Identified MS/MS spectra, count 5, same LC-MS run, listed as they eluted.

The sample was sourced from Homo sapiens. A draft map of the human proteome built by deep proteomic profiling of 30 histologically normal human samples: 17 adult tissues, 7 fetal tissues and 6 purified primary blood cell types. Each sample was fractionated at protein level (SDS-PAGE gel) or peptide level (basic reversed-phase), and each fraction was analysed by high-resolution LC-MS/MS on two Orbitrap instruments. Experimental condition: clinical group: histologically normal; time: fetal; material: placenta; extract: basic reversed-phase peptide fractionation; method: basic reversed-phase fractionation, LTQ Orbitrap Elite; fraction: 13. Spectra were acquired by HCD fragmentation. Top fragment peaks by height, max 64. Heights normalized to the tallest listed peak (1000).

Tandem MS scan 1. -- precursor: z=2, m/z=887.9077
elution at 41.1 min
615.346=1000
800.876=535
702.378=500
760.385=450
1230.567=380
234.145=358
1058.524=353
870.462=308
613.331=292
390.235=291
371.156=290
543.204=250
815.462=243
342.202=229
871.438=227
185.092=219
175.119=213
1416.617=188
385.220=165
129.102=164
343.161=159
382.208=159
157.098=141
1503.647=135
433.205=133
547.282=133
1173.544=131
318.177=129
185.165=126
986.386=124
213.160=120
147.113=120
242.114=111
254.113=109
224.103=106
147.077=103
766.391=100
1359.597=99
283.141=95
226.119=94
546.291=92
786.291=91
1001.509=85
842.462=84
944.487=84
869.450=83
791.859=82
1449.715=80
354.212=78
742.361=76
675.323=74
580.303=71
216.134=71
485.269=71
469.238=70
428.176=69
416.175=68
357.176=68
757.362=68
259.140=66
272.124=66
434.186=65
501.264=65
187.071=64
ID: SSPSGEGDGGELSPQGVSK
Assignment confidence: 0.99
Mods: none; Error: -0.5 ppm; Bonds covered: 10 of 18; Organism: Homo sapiens; Stretches of unproven order: S4-G5, E6-G9, G10-E11, P14-Q15, G16-V17
Assignments: 129.102 is y1-H2O, 147.077 is a2, 147.113 is y1, 216.134 is y2-H2O, 224.103 is int. PSG-H2O, 234.145 is y2, 242.114 is int. PSG, 254.113 is b3-H2O, 272.124 is b3, 283.141 is int. PQG, 357.176 is int. GGEL, 371.156 is int. PSGE, 382.208 is int. PQGV, 390.235 is y4, 416.175 is b5, 428.176 is int. PSGEG, 469.238 is int. PQGVS, 501.264 is y10²⁺, 543.204 is int. PSGEGD, 615.346 is y6, 702.378 is y7, 800.876 is y17²⁺, 815.462 is y8

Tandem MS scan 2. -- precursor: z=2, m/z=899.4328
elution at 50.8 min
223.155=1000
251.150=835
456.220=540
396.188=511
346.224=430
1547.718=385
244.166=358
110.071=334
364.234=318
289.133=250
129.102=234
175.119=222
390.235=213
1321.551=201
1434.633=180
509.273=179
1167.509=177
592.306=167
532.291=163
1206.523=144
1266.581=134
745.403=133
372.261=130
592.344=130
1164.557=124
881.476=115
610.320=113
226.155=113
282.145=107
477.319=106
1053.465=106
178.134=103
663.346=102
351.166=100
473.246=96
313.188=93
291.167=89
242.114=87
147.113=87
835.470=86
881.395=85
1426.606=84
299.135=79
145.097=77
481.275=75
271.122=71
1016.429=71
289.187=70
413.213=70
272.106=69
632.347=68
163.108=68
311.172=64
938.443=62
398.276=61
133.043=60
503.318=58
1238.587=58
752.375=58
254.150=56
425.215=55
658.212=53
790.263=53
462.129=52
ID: HILLDC(cam)GEDNVC(cam)KPK
Assignment confidence: 0.99
Mods: carbamidomethylation on C6 and carbamidomethylation on C12; Error: -2.2 ppm; Bonds covered: 12 of 14; Organism: Homo sapiens; Stretches of unproven order: H1-I2, G7-E8
Assignments: 110.071 is immonium H, 129.102 is y1-H2O, 133.043 is immonium C(cam), 147.113 is y1, 223.155 is a2, 226.155 is y2-H2O, 244.166 is y2, 251.150 is b2, 289.133 is int. C(cam)K, 346.224 is b3-H2O, 364.234 is b3, 372.261 is y3, 462.129 is int. DC(cam)GE, 477.319 is b4, 532.291 is y4, 592.344 is b5, 745.403 is y6, 752.375 is b6, 938.443 is b8, 1053.465 is b9, 1167.509 is b10, 1206.523 is y10, 1238.587 is a11, 1266.581 is b11, 1321.551 is y11, 1426.606 is b12, 1434.633 is y12, 1547.718 is y13

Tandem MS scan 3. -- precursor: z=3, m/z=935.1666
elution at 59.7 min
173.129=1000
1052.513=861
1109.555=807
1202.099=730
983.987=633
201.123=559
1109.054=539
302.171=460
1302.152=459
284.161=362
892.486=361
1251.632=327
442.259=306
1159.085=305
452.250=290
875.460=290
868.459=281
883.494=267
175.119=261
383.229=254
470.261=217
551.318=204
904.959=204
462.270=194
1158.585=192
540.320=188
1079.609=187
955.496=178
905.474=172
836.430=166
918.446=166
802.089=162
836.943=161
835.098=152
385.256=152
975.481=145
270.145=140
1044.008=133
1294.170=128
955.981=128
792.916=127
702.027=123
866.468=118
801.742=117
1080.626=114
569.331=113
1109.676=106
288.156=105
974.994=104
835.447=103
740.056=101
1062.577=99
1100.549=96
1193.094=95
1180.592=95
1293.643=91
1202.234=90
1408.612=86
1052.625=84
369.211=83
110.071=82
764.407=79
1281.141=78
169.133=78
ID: SITVSVLHGTHSGPSYTPVPGSTRPIR
Assignment confidence: 0.90
Mods: none; Error: +0.1 ppm; Bonds covered: 11 of 26; Organism: Homo sapiens; Stretches of unproven order: S1-I2, V4-G9, P14-T17, P18-V19, P20-R24, P25-I26
Assignments: 110.071 is immonium H, 173.129 is a2, 175.119 is y1, 201.123 is b2, 270.145 is int. TVS-H2O, 284.161 is b3-H2O, 288.156 is int. TVS, 302.171 is b3, 383.229 is b4-H2O, 385.256 is y3, 442.259 is y8²⁺, 470.261 is b5-H2O, 540.320 is y10²⁺, 569.331 is b6-H2O, 764.407 is y14²⁺, 792.916 is y15²⁺, 836.430 is y16²⁺, 866.468 is y8-NH3, 868.459 is y25³⁺, 883.494 is y8, 904.959 is y17²⁺, 955.496 is y18²⁺, 974.994 is y19-H2O²⁺, 975.481 is y19-NH3²⁺, 1044.008 is y20-NH3²⁺, 1100.549 is y21-NH3²⁺

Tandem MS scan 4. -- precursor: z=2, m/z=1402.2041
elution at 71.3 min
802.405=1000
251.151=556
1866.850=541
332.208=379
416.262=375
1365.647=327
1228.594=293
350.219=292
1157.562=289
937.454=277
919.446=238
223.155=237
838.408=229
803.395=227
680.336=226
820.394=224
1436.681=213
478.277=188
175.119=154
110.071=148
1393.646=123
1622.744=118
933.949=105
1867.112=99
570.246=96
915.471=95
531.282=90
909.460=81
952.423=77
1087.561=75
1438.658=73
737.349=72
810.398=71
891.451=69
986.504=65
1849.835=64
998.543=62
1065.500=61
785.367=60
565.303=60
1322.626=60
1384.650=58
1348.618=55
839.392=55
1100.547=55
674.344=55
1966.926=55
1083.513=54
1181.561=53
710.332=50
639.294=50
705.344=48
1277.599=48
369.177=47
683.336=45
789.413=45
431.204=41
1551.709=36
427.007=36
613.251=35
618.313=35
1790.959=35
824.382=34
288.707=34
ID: HLVQSDGTVPFWAHAGNAIPSSDQIR
Assignment confidence: 0.99
Mods: none; Error: +3.5 ppm; Bonds covered: 14 of 25; Organism: Homo sapiens; Stretches of unproven order: H1-L2, V9-A13, H14-I19, Q24-I25
Assignments: 110.071 is immonium H, 175.119 is y1, 223.155 is a2, 251.151 is b2, 332.208 is b3-H2O, 350.219 is b3, 416.262 is y3, 431.204 is int. PFW, 478.277 is b4, 531.282 is y4, 565.303 is b5, 618.313 is y5, 674.344 is y13-H2O²⁺, 680.336 is b6, 683.336 is y13²⁺, 705.344 is y6, 737.349 is b7, 785.367 is y7-NH3, 802.405 is y7, 803.395 is y15-NH3²⁺, 820.394 is b8-H2O, 838.408 is b8

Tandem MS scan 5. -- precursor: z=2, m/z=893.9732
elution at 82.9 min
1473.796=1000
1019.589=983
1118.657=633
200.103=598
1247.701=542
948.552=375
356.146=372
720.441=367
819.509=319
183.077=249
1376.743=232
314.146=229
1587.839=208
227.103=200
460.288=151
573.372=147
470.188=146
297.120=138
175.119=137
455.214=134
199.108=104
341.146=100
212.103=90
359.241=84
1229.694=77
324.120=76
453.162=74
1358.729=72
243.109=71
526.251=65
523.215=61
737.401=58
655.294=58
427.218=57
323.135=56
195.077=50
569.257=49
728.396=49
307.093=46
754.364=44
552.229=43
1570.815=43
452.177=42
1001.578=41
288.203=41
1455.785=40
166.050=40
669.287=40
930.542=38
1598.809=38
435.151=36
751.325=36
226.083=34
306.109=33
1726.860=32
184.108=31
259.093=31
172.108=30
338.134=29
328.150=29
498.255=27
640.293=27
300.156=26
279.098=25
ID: AQNPEEVAEVFLTALR
Assignment confidence: 0.99
Mods: none; Error: +3.2 ppm; Bonds covered: 14 of 15; Organism: Homo sapiens; Stretches of unproven order: A1-Q2
Assignments: 172.108 is a2, 175.119 is y1, 183.077 is b2-NH3, 184.108 is int. NP-CO, 199.108 is int. PE-CO, 200.103 is b2, 212.103 is int. NP, 227.103 is int. PE, 243.109 is int. QN, 259.093 is int. EE, 288.203 is y2, 297.120 is b3-NH3, 300.156 is int. EVA, 314.146 is b3, 323.135 is int. NPE-H2O, 338.134 is int. PEE-H2O, 341.146 is int. NPE, 356.146 is int. PEE, 359.241 is y3, 455.214 is int. PEEV, 460.288 is y4, 470.188 is int. NPEE, 523.215 is b5-NH3, 526.251 is int. PEEVA, 573.372 is y5, 655.294 is int. PEEVAE, 669.287 is b6, 720.441 is y6, 728.396 is y13-H2O²⁺, 737.401 is y13²⁺, 751.325 is b7-NH3, 819.509 is y7, 930.542 is y8-H2O, 948.552 is y8, 1001.578 is y9-H2O, 1019.589 is y9, 1118.657 is y10, 1229.694 is y11-H2O, 1247.701 is y11, 1358.729 is y12-H2O, 1376.743 is y12, 1455.785 is y13-H2O, 1473.796 is y13, 1570.815 is y14-NH3, 1587.839 is y14